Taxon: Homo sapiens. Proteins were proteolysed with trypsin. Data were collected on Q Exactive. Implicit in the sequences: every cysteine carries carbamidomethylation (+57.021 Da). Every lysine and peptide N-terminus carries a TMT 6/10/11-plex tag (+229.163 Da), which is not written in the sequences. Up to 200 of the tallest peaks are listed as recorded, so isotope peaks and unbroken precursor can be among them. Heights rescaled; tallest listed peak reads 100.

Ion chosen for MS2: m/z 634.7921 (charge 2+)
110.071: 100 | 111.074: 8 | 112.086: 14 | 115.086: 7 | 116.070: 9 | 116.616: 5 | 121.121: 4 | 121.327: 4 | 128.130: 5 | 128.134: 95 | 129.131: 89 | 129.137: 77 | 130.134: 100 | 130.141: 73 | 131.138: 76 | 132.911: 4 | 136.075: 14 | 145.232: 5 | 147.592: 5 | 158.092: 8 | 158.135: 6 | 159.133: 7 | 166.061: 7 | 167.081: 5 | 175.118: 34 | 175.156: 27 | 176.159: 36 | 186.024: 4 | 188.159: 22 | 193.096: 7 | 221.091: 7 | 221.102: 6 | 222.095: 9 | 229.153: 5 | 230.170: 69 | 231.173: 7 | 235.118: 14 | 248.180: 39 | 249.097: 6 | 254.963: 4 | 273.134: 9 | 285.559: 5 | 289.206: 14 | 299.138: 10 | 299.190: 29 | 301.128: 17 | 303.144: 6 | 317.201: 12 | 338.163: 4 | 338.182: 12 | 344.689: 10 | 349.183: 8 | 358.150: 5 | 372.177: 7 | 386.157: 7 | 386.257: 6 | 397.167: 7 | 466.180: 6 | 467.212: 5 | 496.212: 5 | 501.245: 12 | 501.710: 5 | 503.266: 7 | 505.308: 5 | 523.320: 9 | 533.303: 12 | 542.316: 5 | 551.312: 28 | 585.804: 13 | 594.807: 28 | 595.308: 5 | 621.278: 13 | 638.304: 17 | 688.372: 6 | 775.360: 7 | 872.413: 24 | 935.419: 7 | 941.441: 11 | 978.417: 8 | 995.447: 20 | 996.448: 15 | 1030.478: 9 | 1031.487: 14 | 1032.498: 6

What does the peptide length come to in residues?
7 residues.

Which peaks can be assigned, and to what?
175.118 y1 +R, 338.182 y2 +Y, 501.245 y3 +Y, 638.304 y4 +H, 775.360 y5 +H, 872.413 y6 +P, 397.167 b1 +S[Phospho], 158.092 y1-NH3, 621.278 y4-NH3, 533.303 b3-H3PO4, 585.804 p-H3PO4^2, 372.177 PHH internal, 110.071 immonium H, 112.086 immonium R-NH3, 136.075 immonium Y, 230.170 cleaved tag, 128.130 reporter ion, 128.134 reporter ion, 129.131 reporter ion, 129.137 reporter ion, 130.134 reporter ion, 130.141 reporter ion, 131.138 reporter ion, 111.074 immonium H M+1, 231.173 cleaved tag M+1

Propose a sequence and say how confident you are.
S[Phospho]PHHYYR
Match probability: 99%